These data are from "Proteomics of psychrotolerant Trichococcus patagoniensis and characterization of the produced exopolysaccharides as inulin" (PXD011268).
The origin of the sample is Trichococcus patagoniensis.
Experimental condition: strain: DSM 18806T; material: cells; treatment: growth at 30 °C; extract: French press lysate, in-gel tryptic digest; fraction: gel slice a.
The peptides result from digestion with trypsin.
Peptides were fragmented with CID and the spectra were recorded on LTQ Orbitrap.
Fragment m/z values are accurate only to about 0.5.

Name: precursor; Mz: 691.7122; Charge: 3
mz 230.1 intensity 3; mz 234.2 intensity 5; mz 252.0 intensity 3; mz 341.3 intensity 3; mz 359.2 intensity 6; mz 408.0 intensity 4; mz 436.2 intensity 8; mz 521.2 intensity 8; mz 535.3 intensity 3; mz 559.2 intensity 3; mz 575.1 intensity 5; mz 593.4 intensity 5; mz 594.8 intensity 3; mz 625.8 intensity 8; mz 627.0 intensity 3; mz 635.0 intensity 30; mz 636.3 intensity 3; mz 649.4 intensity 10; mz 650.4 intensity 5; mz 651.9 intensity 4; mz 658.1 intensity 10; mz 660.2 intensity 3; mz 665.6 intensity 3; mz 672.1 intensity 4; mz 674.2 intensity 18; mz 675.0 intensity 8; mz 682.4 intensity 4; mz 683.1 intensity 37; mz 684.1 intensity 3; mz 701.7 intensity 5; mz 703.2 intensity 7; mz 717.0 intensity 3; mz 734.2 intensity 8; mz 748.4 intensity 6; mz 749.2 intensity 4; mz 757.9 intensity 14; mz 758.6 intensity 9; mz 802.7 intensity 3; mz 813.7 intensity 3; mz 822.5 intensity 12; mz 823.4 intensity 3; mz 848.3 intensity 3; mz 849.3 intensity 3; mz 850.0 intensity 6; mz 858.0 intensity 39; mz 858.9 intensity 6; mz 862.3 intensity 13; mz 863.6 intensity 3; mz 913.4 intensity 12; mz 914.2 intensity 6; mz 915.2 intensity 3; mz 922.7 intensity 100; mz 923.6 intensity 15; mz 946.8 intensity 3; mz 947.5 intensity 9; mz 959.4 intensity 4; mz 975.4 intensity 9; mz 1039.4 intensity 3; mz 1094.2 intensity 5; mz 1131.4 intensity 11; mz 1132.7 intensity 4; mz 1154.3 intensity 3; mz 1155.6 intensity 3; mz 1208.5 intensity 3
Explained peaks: [(802.7, "y7"), (593.4, "y11(2+)"), (757.9, "y14(2+)"), (822.5, "y15(2+)"), (858.0, "y16(2+)"), (922.7, "y17(2+)"), (559.2, "b5"), (959.4, "b9"), (658.1, "y12(2+) or y18(3+)"), (913.4, "b17(2+) or y17-H2O(2+)")]
Proposed peptide: TKEAELSEAAQLVKAQQTK (confident, 99%)
Mods: none
Molecular formula: C88H153N25O32
Calculated mass: 2072.1113 Da
Intensity explained: 36%
Cleavages seen: 7 of 18
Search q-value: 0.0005
Protein: Alanine--tRNA ligase (alaS, A0A2T5IR94)
Protein positions: 714-732
Observed mass: 2072.115 Da
Order not fixed by the main ion series: T1-K2, L6-E8, A10-L12, V13-K19